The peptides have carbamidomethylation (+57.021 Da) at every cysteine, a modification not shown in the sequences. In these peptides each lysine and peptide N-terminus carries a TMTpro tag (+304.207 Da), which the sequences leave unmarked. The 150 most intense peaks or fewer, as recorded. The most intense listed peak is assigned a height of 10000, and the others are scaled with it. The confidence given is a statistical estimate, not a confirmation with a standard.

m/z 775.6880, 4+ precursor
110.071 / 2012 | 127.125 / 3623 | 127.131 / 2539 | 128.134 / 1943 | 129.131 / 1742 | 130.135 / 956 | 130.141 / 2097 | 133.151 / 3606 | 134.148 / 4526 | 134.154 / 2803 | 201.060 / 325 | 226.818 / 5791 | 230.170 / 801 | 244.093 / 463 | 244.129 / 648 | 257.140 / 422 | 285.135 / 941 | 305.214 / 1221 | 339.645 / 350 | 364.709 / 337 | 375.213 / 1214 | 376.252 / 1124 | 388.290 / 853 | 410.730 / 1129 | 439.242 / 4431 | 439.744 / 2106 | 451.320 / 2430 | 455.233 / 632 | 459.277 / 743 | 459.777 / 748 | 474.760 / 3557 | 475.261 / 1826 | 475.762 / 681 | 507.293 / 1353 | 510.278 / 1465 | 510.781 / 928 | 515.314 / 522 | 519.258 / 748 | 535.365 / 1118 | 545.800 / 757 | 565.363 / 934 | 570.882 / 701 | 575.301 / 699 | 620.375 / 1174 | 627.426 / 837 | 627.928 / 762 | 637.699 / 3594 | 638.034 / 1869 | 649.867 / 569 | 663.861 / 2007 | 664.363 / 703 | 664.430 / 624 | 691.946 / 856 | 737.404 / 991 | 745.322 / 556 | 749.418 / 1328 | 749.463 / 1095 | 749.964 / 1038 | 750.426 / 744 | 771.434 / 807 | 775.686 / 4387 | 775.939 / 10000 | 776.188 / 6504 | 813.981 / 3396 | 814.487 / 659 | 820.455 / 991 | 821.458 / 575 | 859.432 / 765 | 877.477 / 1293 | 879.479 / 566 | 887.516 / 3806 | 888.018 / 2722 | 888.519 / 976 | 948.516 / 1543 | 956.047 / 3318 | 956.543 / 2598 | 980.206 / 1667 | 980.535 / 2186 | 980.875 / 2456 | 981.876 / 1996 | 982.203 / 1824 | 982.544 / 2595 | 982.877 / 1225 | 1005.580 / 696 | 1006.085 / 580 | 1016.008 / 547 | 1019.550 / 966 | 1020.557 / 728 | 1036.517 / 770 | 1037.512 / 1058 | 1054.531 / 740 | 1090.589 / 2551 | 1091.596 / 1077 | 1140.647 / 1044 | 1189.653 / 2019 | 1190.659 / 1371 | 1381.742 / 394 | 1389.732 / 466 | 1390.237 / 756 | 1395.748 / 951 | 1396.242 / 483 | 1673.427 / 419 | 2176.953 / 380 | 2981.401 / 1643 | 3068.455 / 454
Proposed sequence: AMIEAGAAAVHFEDQ[Deamidated]LASVKK
How sure: 0.99
Modified residues: deamidation on Q15
Monoisotopic mass: 3098.7256 Da
Explained intensity: 65%
Bonds covered: 18 of 20
Stretches of unproven order: S18-K20
Fragment ions:
  110.071 H immonium
  127.125 reporter
  127.131 reporter
  128.134 reporter
  129.131 reporter
  130.135 reporter
  130.141 reporter
  133.151 reporter
  134.148 reporter
  134.154 reporter
  257.140 int(HF-CO)
  285.135 int(HF)
  305.214 tag ion
  376.252 b1
  451.320 y1
  507.293 b2
  535.365 y4^2+
  570.882 y5^2+
  620.375 b3
  627.426 y6^2+
  627.928 y6^2+ M+1
  637.699 y11^3+
  638.034 y11^3+ M+1
  663.861 b11^2+
  664.363 b11^2+ M+1
  691.946 y7^2+
  749.418 b4
  749.463 y8^2+
  749.964 y8^2+ M+1
  750.426 b4 M+1
  771.434 parent-NH3^4+
  775.686 parent^4+
  775.939 parent^4+ M+1
  776.188 parent^4+ M+2
  813.981 y9^2+
  814.487 y9^2+ M+1
  820.455 b5
  821.458 b5 M+1
  859.432 b14^2+
  877.477 b6
  887.516 y10^2+
  888.018 y10^2+ M+1
  888.519 y10^2+ M+2
  948.516 b7
  956.047 y11^2+
  956.543 y11^2+ M+1
  1005.580 y12^2+
  1006.085 y12^2+ M+1
  1016.008 b17^2+
  1019.550 b8
  1020.557 b8 M+1
  1090.589 b9
  1091.596 b9 M+1
  1140.647 y16^2+
  1189.653 b10
  1190.659 b10 M+1

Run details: Digestion was done with trypsin. Tandem mass spectra were obtained on Orbitrap Fusion Lumos.